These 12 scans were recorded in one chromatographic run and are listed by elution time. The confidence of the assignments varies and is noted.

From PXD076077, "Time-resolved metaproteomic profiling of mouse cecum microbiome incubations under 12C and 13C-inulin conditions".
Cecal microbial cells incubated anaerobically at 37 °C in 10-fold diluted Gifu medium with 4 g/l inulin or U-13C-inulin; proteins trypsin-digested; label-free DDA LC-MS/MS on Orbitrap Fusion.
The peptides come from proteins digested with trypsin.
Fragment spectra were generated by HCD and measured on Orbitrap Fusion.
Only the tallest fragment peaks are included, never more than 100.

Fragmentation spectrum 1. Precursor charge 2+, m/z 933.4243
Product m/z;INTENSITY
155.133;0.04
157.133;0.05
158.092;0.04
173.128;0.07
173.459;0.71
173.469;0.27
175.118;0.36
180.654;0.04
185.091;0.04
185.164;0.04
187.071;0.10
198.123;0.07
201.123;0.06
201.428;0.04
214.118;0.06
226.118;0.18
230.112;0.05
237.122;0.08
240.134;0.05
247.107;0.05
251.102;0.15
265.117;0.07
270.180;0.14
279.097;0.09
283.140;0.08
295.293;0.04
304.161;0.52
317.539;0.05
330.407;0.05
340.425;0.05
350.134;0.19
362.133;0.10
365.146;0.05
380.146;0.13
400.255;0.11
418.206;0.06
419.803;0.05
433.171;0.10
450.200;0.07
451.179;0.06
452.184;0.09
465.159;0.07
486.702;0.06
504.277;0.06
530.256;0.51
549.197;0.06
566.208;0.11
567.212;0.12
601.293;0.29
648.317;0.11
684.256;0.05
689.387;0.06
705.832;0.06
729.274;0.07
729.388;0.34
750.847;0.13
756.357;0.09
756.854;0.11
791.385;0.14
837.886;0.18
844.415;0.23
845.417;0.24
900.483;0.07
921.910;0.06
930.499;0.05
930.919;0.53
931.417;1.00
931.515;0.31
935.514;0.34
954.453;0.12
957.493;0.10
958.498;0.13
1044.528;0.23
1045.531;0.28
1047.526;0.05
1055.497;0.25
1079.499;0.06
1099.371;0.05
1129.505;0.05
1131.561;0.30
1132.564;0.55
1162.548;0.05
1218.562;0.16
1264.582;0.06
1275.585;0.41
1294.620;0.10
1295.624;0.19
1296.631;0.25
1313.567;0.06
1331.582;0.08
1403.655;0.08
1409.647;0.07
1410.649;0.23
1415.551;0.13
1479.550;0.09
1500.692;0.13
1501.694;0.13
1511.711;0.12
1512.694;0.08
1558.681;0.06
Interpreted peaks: no ion series assigned
Likeliest peptide: none found

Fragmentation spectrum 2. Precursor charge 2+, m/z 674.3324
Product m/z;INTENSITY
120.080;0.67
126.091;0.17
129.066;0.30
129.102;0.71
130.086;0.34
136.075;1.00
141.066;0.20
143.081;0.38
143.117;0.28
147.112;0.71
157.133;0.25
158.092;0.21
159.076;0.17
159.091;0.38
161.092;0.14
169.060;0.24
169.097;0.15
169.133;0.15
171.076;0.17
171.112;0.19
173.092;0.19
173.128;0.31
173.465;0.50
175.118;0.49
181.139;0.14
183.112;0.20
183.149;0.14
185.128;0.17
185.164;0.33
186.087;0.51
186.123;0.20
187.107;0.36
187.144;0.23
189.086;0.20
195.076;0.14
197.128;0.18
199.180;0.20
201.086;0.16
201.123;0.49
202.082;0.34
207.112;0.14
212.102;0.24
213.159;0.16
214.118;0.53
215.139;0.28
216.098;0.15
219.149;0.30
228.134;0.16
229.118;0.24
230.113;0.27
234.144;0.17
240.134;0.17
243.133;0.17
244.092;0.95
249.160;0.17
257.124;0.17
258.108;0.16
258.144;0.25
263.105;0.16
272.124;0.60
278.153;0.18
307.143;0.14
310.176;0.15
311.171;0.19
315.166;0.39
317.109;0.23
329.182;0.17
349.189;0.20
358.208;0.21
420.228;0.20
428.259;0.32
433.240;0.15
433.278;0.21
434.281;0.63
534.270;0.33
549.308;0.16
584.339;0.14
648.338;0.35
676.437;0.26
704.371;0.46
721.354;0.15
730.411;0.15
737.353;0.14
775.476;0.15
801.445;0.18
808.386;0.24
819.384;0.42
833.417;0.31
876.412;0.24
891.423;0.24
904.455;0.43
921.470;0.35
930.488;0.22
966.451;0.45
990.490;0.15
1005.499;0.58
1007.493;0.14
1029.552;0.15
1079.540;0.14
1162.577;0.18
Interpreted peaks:
| m/z | ion |
|---|---|
| 244.092 | b3 |
| 129.102 | y1-H2O |
| 147.112 | y1 |
| 1005.499 | y10 |
| 704.371 | y7 |
| 904.455 | y9 |
| 130.086 | y1-NH3 |
| 534.270 | y5 |
| 833.417 | y8 |
| 129.066 | b2 |
| 420.228 | y4 |
| 349.189 | y3 |
| 278.153 | y2 |
| 216.098 | a3 |
Likeliest peptide: GAN(deam)VTAEGINAAMK
Conf.: 99%
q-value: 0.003

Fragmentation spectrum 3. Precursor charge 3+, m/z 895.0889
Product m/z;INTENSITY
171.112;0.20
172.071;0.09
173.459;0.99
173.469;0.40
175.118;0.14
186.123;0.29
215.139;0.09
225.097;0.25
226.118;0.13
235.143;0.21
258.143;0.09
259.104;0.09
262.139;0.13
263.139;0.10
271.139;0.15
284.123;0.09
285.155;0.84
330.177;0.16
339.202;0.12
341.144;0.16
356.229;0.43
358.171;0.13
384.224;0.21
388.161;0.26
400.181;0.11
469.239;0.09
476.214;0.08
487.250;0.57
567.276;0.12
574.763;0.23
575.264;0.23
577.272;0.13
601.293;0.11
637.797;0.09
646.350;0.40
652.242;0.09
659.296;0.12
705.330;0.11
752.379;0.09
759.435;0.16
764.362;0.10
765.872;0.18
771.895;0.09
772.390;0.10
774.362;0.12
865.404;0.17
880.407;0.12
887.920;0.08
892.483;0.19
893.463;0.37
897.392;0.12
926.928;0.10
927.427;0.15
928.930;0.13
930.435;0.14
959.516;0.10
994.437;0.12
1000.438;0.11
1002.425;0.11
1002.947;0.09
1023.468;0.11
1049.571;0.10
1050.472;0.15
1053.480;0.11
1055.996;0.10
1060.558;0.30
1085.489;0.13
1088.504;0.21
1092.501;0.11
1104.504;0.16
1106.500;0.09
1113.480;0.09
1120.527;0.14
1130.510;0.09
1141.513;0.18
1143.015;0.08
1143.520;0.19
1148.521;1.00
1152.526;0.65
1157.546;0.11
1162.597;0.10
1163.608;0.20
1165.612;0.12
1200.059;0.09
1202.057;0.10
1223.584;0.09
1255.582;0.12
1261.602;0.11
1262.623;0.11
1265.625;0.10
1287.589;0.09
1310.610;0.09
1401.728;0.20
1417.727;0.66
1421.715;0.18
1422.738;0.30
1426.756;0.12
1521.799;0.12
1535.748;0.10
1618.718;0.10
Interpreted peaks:
| m/z | ion |
|---|---|
| 1148.521 | y10 |
| 285.155 | b3 |
| 487.250 | y4 |
| 356.229 | a4 |
| 574.763 | y10 2+ |
| 575.264 | y10 2+ iso1 |
| 384.224 | b4 |
| 171.112 | b2 |
| 1141.513 | y20-NH3 2+ |
| 865.404 | y7 |
| 341.144 | internal PQD |
| 271.139 | internal GNV |
| 927.427 | y16 2+ iso1 |
| 1085.489 | y19 2+ |
| 262.139 | y2 |
| 339.202 | internal QLP |
| 567.276 | b6-NH3 |
| 994.437 | y8 |
| 705.330 | internal PHNDQL |
| 601.293 | y5 |
| 1000.438 | y17 2+ |
| 1261.602 | y11 |
| 400.181 | internal GNVE |
| 1618.718 | y14 |
| 764.362 | y6 |
| 926.928 | y16 2+ |
| 1202.057 | b22-H2O 2+ |
| 284.123 | internal PGE |
| 469.239 | y4-H2O |
| 1130.510 | y10-H2O |
| 476.214 | internal TYNP |
Likeliest peptide: IGNVEAVM(ox)PHNDQLPGETYNPQDK isolated at M+1
Conf.: 99%
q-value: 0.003

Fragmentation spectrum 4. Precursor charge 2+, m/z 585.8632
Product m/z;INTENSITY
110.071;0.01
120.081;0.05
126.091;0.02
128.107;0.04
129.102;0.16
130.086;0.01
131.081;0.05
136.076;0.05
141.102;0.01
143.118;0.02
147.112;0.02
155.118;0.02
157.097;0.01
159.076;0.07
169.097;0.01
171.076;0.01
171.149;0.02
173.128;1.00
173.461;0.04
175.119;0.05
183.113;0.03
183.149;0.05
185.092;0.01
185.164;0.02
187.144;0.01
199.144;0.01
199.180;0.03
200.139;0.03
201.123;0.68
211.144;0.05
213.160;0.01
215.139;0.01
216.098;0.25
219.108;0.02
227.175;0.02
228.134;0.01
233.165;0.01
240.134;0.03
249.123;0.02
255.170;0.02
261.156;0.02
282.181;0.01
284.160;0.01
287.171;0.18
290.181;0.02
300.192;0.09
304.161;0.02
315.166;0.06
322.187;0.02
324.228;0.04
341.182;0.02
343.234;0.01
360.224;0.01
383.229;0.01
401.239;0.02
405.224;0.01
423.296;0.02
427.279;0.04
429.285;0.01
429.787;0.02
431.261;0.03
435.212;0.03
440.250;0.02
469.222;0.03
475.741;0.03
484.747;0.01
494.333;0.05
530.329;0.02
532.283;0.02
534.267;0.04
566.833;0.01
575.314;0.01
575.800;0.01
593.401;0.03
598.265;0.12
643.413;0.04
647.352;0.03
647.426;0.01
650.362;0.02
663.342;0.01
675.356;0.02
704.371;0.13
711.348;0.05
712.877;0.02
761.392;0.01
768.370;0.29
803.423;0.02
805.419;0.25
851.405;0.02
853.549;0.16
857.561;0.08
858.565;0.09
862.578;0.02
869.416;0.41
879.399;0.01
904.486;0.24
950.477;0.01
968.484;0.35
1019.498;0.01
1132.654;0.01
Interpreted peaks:
| m/z | ion |
|---|---|
| 216.098 | b3 |
| 287.171 | a4 |
| 129.102 | y1-H2O |
| 853.549 | y8 |
| 159.076 | b2 |
| 315.166 | b4 |
| 131.081 | a2 |
| 643.413 | y6 |
| 427.279 | y8 2+ |
| 431.261 | y4 |
| 261.156 | y2 |
| 147.112 | y1 |
| 530.329 | y5 |
| 130.086 | y1-NH3 |
| 360.224 | y3 |
Likeliest peptide: SAGVPIIVAVNK isolated at M+3
Conf.: 90%
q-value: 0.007

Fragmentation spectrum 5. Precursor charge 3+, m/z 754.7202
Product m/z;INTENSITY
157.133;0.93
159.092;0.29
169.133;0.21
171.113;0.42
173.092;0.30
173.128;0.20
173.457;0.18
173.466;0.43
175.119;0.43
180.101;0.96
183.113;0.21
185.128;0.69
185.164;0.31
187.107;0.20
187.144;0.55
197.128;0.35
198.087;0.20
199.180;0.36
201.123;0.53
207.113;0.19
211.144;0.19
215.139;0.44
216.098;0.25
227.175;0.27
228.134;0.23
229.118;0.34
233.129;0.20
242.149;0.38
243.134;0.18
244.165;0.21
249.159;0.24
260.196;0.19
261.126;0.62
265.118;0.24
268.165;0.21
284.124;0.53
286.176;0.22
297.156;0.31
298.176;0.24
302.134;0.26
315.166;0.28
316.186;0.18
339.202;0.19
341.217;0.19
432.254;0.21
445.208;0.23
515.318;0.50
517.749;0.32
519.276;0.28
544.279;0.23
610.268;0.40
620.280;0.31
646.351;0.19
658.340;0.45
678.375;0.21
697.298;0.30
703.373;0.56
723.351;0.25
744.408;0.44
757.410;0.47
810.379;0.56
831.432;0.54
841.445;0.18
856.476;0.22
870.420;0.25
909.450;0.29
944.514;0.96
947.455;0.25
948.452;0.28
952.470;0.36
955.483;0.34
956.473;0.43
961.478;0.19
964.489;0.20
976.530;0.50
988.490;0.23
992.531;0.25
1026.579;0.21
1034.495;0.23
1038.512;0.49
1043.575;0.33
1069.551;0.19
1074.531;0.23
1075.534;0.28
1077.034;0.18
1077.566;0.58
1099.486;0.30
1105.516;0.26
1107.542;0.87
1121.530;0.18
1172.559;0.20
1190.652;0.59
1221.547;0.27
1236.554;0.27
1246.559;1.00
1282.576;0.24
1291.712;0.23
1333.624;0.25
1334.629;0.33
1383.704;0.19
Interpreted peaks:
| m/z | ion |
|---|---|
| 157.133 | a2 |
| 185.128 | b2 |
| 201.123 | y4-NH3 2+ |
| 515.318 | y5 |
| 1038.512 | y18 2+ |
| 956.473 | y8 |
| 952.470 | y16 2+ |
| 948.452 | b17-H2O 2+ |
| 249.159 | y5-H2O 2+ |
| 286.176 | b3 |
| 268.165 | b3-H2O |
| 678.375 | y6 |
| 260.196 | y2 |
| 1069.551 | y9 |
| 339.202 | b4-H2O |
| 1383.704 | y12 |
| 841.445 | y7 |
Likeliest peptide: IATAYELDGEKIDYYPASLK isolated at M+2
Conf.: 99%
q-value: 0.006

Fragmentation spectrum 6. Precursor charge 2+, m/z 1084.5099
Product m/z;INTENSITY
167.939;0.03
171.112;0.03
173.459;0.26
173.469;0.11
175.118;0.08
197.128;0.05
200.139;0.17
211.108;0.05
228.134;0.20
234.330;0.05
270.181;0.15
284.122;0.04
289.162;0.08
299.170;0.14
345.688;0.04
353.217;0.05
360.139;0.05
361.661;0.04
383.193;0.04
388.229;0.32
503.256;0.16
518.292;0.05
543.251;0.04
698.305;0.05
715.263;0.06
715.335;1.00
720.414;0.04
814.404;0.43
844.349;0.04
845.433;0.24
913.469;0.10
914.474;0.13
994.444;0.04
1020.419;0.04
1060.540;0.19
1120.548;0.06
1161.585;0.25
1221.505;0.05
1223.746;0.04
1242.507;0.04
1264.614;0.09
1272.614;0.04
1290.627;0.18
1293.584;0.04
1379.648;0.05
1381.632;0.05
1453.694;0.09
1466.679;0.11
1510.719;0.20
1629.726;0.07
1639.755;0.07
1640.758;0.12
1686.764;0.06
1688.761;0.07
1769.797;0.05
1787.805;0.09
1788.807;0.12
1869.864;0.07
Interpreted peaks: no ion series assigned
Likeliest peptide: unidentified

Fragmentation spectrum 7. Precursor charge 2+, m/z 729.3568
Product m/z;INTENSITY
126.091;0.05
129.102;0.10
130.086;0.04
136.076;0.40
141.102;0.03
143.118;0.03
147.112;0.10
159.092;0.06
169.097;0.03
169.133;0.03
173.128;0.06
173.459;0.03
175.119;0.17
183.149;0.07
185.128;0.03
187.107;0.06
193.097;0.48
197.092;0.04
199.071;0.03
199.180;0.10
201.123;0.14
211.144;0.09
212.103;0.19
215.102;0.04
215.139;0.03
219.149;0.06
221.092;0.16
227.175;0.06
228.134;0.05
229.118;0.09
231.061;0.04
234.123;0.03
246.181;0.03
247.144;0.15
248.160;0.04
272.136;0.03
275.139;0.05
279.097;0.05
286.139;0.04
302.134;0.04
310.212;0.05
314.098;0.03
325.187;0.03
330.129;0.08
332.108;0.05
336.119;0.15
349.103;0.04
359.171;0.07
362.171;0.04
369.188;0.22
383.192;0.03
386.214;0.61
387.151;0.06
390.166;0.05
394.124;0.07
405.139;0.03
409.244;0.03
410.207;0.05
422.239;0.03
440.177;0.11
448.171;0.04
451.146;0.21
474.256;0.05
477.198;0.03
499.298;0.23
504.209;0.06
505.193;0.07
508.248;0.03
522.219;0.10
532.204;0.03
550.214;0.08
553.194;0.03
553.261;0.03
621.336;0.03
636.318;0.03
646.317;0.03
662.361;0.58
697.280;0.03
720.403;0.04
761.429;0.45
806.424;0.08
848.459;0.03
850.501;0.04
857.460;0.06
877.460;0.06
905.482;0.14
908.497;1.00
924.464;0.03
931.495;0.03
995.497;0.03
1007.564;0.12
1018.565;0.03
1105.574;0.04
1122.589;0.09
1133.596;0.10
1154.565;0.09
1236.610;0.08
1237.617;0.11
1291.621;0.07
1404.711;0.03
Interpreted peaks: no ion series assigned
Likeliest peptide: unassigned

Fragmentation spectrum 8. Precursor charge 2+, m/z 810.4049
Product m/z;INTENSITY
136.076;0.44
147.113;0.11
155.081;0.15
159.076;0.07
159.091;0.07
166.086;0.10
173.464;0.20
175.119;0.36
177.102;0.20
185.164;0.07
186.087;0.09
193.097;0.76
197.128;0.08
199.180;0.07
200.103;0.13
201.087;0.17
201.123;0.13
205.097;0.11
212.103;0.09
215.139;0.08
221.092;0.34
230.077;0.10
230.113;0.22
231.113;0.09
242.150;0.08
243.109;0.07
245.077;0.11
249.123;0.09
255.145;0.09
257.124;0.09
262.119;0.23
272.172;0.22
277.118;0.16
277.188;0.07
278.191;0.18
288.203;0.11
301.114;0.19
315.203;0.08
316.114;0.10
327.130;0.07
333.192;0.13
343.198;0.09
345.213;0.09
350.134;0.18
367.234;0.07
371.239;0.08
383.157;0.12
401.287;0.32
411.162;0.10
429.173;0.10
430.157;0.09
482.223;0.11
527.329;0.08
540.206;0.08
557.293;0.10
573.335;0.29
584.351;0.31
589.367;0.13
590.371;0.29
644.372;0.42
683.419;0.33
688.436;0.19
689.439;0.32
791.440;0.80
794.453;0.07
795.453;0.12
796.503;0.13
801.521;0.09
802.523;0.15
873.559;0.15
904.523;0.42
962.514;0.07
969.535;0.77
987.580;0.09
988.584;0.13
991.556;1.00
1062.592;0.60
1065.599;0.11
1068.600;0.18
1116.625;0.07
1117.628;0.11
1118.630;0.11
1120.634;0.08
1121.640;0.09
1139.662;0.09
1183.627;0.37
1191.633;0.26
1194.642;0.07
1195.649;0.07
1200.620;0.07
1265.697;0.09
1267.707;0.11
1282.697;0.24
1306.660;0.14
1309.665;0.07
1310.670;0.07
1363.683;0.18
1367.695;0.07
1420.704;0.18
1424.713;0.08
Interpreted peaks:
| m/z | ion |
|---|---|
| 991.556 | y9 |
| 791.440 | y7 |
| 1062.592 | y10 |
| 644.372 | y6 |
| 904.523 | y8 |
| 175.119 | y1 |
| 401.287 | y3 |
| 573.335 | y5 |
| 1191.633 | y11 |
| 301.114 | internal AGGD |
| 1363.683 | y13 |
| 1420.704 | y14 |
| 1306.660 | y12 |
| 200.103 | b3 |
| 288.203 | y2 |
| 411.162 | b6-H2O |
| 230.077 | internal GGD |
| 316.114 | internal DEA |
| 429.173 | b6 |
| 186.087 | internal AGG |
| 257.124 | b4 |
| 540.206 | b7-H2O |
Likeliest peptide: GAAGGDEASLFAGDLLR
Conf.: 99%
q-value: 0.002

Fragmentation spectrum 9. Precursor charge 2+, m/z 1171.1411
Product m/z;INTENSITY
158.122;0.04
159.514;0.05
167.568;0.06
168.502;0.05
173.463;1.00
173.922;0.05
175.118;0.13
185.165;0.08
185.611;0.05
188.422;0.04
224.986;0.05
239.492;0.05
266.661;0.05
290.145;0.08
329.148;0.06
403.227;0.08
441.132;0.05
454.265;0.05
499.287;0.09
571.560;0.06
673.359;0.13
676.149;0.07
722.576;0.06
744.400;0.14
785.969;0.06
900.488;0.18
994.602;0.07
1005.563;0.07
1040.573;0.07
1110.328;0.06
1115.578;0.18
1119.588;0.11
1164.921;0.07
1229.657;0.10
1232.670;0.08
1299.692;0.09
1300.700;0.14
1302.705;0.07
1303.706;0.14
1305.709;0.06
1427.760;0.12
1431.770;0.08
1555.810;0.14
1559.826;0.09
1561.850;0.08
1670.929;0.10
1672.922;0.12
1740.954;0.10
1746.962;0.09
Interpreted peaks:
| m/z | ion |
|---|---|
| 1115.578 | y11 |
| 900.488 | y9 |
| 1555.810 | y15 |
| 744.400 | y7 |
| 1300.700 | y13 iso1 |
| 175.118 | y1 |
| 673.359 | y6 |
| 1427.760 | y14 |
| 1299.692 | y13 |
| 499.287 | b5 |
| 403.227 | y3 |
| 185.165 | a2 |
| 290.145 | y2 |
| 1040.573 | b10 |
Likeliest peptide: LVTNATALQQAINTGVAGVNIDR isolated at M+2
Conf.: 99%
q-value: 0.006

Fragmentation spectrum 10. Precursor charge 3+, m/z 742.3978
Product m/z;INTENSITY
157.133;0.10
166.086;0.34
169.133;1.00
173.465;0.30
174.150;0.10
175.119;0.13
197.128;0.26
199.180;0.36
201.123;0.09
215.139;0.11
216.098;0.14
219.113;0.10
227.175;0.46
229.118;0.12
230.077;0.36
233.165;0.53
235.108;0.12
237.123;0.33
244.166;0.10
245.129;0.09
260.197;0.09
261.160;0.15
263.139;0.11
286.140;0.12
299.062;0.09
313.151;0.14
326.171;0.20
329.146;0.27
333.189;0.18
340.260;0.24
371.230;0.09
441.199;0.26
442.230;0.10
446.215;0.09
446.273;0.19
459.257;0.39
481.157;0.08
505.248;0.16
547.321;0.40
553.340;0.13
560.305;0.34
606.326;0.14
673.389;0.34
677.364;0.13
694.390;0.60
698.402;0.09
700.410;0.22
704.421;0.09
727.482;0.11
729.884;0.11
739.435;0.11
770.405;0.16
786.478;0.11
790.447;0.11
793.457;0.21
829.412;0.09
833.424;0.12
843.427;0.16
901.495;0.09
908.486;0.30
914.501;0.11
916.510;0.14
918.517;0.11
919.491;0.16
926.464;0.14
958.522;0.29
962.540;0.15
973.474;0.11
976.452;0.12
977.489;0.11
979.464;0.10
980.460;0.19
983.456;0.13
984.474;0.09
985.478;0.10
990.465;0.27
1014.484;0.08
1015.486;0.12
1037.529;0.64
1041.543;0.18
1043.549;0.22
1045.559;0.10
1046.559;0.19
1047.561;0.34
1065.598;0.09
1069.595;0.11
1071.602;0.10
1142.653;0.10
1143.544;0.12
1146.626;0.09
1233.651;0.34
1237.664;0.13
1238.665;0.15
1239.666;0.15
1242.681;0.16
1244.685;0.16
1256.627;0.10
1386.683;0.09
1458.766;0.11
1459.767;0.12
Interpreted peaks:
| m/z | ion |
|---|---|
| 1037.529 | y9 |
| 694.390 | y6 |
| 547.321 | y5 |
| 908.486 | y8 |
| 793.457 | y7 |
| 446.273 | y4 |
| 333.189 | y3 |
| 677.364 | y6-NH3 |
| 175.119 | y1 |
| 1045.559 | y18-NH3 2+ |
| 829.412 | b14-H2O 2+ |
Likeliest peptide: DKDKPFLMPIEDVFTITGR isolated at M+3
Conf.: 90%
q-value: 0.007

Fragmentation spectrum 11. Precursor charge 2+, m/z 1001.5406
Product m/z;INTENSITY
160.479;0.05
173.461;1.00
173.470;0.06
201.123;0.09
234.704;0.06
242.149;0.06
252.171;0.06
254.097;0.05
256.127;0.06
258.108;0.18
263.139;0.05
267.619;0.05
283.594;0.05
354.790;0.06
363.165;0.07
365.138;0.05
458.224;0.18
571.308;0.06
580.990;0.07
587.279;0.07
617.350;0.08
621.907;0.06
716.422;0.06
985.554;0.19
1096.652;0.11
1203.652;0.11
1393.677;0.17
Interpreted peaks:
| m/z | ion |
|---|---|
| 985.554 | y9 |
| 458.224 | b4 |
| 1203.652 | y11 |
| 201.123 | b2 |
| 617.350 | y5 |
| 571.308 | b5 |
| 256.127 | internal PGT |
Likeliest peptide: SIQEILDFAPGTIIELDK
Conf.: 90%
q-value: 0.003

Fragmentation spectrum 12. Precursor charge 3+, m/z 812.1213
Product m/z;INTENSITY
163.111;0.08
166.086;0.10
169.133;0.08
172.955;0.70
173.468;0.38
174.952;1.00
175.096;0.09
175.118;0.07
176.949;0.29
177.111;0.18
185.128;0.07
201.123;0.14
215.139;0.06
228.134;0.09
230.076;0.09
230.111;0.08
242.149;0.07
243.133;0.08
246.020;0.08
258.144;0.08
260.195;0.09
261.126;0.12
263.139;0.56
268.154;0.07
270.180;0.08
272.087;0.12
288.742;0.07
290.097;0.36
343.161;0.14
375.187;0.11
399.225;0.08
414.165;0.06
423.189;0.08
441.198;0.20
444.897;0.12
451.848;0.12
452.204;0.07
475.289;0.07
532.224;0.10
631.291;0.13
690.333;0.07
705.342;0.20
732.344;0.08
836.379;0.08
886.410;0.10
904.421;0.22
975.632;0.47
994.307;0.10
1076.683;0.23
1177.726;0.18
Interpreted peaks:
| m/z | ion |
|---|---|
| 975.632 | y9 |
| 290.097 | b3 |
| 1076.683 | y10 |
| 1177.726 | y11 |
| 631.291 | b6 |
| 272.087 | b3-H2O |
| 532.224 | b5 |
| 260.195 | y2 |
| 270.180 | internal VVA |
| 399.225 | internal EVVA |
Likeliest peptide: SSDIEVVAIN(deam)DLTTPALLAHLLK
Conf.: 80%
Also possible: SSDIEVVAINDLTTPALLAHLLK isolated at M+1, probability 10%
The extra dalton could be deamidation or an isotope peak.